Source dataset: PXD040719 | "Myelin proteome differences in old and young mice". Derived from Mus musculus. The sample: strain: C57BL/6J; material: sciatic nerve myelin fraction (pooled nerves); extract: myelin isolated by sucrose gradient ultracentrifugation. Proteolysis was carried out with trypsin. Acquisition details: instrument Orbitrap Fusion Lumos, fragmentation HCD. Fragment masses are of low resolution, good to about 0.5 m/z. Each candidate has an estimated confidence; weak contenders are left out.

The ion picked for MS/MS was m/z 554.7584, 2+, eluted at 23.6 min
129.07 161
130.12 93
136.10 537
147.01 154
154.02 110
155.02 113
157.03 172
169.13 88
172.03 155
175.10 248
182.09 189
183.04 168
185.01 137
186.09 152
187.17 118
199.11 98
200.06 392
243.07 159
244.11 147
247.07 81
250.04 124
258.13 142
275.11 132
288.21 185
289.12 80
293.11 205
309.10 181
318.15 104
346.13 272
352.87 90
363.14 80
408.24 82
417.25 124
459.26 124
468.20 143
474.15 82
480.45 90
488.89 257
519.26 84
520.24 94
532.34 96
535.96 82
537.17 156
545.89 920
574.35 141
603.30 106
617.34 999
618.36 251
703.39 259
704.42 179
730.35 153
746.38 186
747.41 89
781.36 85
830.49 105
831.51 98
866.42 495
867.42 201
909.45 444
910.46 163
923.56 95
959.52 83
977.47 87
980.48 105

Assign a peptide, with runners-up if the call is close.
QAYEPCLER
Confidence: 99%

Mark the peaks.
y5 (617.34), p-H2O²⁺ (545.89), imm. Y (136.10), y7 (909.45), b2 (200.06), b3-NH3 (346.13), y5+i (618.36), y1 (175.10), b2-H2O (182.09), y6 (746.38), y7+i (910.46), y3 (417.25), y8 (980.48), y4 (520.24), y6+i (747.41), b4-H2O (474.15), b3 (363.14)